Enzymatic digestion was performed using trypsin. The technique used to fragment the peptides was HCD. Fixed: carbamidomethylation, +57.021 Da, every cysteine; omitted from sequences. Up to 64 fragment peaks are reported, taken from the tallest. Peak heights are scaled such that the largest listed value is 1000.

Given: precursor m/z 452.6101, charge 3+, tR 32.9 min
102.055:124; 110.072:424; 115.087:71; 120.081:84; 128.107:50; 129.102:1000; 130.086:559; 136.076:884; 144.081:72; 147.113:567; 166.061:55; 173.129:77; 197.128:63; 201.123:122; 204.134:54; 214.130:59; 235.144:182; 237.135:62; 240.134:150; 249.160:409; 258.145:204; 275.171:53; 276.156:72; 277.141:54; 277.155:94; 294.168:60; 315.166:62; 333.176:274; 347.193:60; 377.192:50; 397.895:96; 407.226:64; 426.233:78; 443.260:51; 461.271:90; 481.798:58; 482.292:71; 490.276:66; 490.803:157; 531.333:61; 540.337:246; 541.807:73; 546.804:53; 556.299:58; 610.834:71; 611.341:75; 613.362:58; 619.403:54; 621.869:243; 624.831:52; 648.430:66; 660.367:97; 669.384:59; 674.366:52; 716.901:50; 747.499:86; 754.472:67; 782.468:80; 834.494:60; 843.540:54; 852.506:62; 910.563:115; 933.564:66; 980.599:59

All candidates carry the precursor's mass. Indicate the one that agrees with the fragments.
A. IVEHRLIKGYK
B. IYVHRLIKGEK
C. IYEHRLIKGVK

Answer: B
Matches (b and y ions) = 3 for A, 12 for B and 4 for C.

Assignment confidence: 0.99
Fragment matches: 102.06 E immonium, 110.07 H immonium, 129.10 y1-H2O, 130.09 y1-NH3, 136.08 Y immonium, 147.11 y1, 237.14 internal VH, 249.16 a2, 258.15 y2-H2O, 276.16 y2, 277.16 b2, 294.17 internal HR, 315.17 y3-H2O, 333.18 y3, 443.26 y4-H2O, 461.27 y4, 481.80 y8-H2O(2+), 482.29 y8-NH3(2+), 490.80 y8(2+), 531.33 y9-H2O(2+), 540.34 y9(2+), 556.30 internal YVHR, 613.36 y10-NH3(2+), 621.87 y10(2+), 669.38 b5, 754.47 a6, 782.47 b6, 843.54 y7, 980.60 y8